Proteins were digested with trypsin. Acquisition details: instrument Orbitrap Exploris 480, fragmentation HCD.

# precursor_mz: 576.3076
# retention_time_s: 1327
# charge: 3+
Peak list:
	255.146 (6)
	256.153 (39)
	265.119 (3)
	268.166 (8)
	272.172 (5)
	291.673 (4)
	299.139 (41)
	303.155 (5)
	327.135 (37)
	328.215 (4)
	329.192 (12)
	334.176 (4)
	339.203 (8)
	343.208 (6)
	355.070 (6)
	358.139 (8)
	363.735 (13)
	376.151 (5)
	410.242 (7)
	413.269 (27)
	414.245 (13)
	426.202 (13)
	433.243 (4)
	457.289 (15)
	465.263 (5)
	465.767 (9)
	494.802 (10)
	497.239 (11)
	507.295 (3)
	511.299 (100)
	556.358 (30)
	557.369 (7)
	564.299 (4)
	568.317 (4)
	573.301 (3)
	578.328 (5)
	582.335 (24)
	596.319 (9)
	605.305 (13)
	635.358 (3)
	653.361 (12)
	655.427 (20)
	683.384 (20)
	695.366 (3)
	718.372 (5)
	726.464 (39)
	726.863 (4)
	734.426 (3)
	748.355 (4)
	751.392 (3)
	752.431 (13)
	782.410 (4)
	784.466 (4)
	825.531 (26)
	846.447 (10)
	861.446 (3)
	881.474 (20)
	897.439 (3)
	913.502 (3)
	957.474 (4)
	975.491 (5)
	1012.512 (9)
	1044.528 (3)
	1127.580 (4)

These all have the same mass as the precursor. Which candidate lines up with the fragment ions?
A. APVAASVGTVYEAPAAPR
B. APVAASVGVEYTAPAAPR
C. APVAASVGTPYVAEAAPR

Answer: B

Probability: 0.99
Assignments: 511.299 = y5 | 256.153 = y5^2 | 582.335 = y6 | 881.474 = b10 | 683.384 = y7 | 752.431 = b9 | 414.245 = y4 | 653.361 = b8 | 846.447 = y8 | 339.203 = b4 | 268.166 = b3 | 410.242 = b5 | 255.146 = y2-NH3 | 343.208 = y3 | 578.328 = b7-H2O | 272.172 = y2 | 975.491 = y9 | 957.474 = y9-H2O | 291.673 = y6^2 | 1127.580 = b12-H2O | 734.426 = b9-H2O | 1044.528 = b11 | 265.119 = YT internal